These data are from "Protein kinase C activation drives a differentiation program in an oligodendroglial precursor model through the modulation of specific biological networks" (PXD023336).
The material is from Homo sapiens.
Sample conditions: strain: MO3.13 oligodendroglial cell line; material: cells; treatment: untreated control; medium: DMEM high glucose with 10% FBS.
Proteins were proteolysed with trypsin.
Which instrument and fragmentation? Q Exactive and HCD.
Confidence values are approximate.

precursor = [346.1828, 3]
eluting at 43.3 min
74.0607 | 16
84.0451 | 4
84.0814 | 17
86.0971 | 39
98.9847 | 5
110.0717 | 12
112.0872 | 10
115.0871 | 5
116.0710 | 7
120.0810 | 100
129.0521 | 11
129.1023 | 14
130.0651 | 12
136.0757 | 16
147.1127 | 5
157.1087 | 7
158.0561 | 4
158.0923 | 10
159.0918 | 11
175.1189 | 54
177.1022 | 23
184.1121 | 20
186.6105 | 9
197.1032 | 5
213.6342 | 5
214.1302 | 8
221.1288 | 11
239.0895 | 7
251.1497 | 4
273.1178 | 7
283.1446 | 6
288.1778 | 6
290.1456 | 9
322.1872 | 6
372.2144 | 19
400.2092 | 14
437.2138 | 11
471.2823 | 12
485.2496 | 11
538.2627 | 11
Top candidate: RGWVTFDR 0.99
Modified residues: none
Calculated mass: 1035.5250 Da
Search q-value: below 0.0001
Source protein: Serrate RNA effector molecule homolog (SRRT, Q9BXP5)
Protein positions: 464-471
Species: Homo sapiens
Measured neutral mass: 1035.527 Da
Annotation:
74.0607 | 16 [T immonium]
84.0451 | 4 [?]
84.0814 | 17 [?]
86.0971 | 39 [?]
98.9847 | 5 [?]
110.0717 | 12 [?]
112.0872 | 10 [R-NH3 immonium]
115.0871 | 5 [?]
116.0710 | 7 [?]
120.0810 | 100 [F immonium]
129.0521 | 11 [?]
129.1023 | 14 [?]
130.0651 | 12 [?]
136.0757 | 16 [?]
147.1127 | 5 [?]
157.1087 | 7 [y1-H2O]
158.0561 | 4 [?]
158.0923 | 10 [y1-NH3]
159.0918 | 11 [W immonium]
175.1189 | 54 [y1]
177.1022 | 23 [?]
184.1121 | 20 [?]
186.6105 | 9 [?]
197.1032 | 5 [b2-NH3]
213.6342 | 5 [?]
214.1302 | 8 [b2]
221.1288 | 11 [?]
239.0895 | 7 [?]
251.1497 | 4 [?]
273.1178 | 7 [y2-NH3]
283.1446 | 6 [?]
288.1778 | 6 [?]
290.1456 | 9 [y2]
322.1872 | 6 [?]
372.2144 | 19 [a3]
400.2092 | 14 [b3]
437.2138 | 11 [y3]
471.2823 | 12 [?]
485.2496 | 11 [?]
538.2627 | 11 [y4]